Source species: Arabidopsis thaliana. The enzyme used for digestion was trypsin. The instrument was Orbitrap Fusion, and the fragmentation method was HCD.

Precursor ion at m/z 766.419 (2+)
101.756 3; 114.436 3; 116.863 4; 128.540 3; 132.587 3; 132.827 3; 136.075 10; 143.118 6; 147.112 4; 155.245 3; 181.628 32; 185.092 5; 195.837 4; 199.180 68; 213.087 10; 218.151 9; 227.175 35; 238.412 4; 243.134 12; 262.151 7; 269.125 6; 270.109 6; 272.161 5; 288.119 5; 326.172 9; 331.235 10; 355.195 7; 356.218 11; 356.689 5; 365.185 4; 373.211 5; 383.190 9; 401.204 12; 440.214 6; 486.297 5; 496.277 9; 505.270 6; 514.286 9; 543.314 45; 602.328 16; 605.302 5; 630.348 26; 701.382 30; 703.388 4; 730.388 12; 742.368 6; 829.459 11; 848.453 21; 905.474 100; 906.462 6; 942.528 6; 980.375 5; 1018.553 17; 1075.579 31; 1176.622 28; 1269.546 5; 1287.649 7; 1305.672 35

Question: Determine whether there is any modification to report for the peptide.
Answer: The answer is no.

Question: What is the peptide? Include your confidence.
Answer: IIETGIGFASPDLAK
P(correct): 99%

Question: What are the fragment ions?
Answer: y1 (147.11) | int(SP) (185.09) | a2 (199.18) | int(PD) (213.09) | y2 (218.15) | b2 (227.18) | int(IE) (243.13) | int(ETG-H2O) (270.11) | int(TGI) (272.16) | int(ETG) (288.12) | int(PDL) (326.17) | y3 (331.24) | b3 (356.22) | int(IETG) (401.20) | b5-H2O (496.28) | b5 (514.29) | y5 (543.31) | y6 (630.35) | y7 (701.38) | y8 (848.45) | y9 (905.47) | y10 (1018.55) | y11 (1075.58) | y12 (1176.62) | y13-H2O (1287.65) | y13 (1305.67)

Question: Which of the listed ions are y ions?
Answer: y1, y2, y3, y5, y6, y7, y8, y9, y10, y11, y12 and y13.

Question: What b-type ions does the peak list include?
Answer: b2, b3 and b5.

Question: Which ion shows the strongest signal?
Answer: Assignment for m/z 905.474: y9, i.e. the last 9 residues (GFASPDLAK), charge 1+.